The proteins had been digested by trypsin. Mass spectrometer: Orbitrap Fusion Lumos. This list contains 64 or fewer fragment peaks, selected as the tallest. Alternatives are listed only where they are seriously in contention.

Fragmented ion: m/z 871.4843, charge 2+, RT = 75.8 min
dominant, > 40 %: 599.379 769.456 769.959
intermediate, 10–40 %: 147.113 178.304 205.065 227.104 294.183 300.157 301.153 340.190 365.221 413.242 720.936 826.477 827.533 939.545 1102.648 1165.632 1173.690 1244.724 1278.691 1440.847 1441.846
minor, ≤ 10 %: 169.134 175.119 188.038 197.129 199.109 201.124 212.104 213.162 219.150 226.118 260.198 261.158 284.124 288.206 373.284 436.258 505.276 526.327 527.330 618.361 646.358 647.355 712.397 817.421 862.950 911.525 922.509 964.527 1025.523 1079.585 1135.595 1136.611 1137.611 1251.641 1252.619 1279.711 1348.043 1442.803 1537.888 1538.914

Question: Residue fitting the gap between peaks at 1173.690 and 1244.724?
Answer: That is a gap of 71.034, so it matches alanine (A) (residue mass 71.037).

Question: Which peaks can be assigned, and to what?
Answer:
147.113,y1
205.065,b2
260.198,y2
294.183,internal PPV
340.190,internal IPE
365.221,internal PPVA
373.284,y3
436.258,internal PPVAA
505.276,b6-CH4SO
599.379,y5
720.936,y13++
769.456,y14++
769.959,y14++ isotope
1079.585,b11-CH4SO
1102.648,y9
1173.690,y10
1244.724,y11
1440.847,y13
1441.846,y13 isotope
1537.888,y14

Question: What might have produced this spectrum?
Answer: GM[+15.9949]PPVAAYLNIPEIIK
Reliability: almost certain

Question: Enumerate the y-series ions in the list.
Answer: y1, y2, y3, y5, y9, y10, y11, y13 and y14.

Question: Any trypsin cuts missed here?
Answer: No missed cleavages.

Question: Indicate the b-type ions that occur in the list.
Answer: b2.

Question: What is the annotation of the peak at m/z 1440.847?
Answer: The annotation at m/z 1440.847 is y13, which stands for the last 13 residues (PVAAYLNIPEIIK), charge 1+.